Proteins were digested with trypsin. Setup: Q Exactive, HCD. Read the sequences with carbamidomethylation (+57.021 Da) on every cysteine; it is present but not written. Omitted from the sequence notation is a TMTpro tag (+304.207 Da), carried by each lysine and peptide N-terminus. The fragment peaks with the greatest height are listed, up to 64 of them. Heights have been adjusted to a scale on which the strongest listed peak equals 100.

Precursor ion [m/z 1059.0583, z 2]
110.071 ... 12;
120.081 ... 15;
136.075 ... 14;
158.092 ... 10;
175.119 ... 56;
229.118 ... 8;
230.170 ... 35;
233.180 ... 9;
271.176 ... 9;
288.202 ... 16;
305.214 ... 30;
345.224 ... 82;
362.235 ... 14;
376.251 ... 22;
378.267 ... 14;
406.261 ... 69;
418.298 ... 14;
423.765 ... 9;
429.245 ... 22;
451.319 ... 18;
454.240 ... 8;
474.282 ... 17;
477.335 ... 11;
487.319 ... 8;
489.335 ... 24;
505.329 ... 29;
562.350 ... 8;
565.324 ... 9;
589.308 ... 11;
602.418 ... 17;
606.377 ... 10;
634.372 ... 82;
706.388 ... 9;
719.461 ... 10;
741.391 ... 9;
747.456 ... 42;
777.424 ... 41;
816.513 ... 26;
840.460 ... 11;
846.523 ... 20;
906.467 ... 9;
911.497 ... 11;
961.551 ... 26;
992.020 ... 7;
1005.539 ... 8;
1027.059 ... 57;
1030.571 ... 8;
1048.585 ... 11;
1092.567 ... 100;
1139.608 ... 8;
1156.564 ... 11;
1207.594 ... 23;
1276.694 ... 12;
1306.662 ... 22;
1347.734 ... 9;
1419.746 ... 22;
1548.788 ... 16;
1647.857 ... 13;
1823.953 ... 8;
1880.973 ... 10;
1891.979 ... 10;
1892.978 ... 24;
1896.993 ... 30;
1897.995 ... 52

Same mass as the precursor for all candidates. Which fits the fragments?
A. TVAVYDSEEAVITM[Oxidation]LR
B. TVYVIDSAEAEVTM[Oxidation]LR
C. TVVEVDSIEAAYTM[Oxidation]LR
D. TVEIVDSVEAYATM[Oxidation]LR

TVEIVDSVEAYATM[Oxidation]LR, option D. b and y ion matches: 4 for A, 4 for B, 6 for C and 12 for D.

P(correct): 99%
Assigned peaks:
1092.567	y10-CH4SO
634.372	b3
406.261	b1
1027.059	precursor-CH4SO 2+
175.119	y1
747.456	b4
777.424	y7-CH4SO
305.214	cleaved tag
505.329	b2
961.551	b6
1207.594	y11-CH4SO
1306.662	y12-CH4SO
1419.746	y13-CH4SO
846.523	b5
1548.788	y14-CH4SO
288.202	y2
136.075	imm. Y
378.267	a1
1647.857	y15-CH4SO
1276.694	b9
1048.585	b7
589.308	y5-H2O
1156.564	y10
477.335	a2
606.377	a3
719.461	a4
158.092	y1-NH3
271.176	y2-NH3
906.467	y8-CH4SO
706.388	y6-CH4SO
1347.734	b10
1005.539	y9-CH4SO
487.319	b2-H2O
1030.571	b7-H2O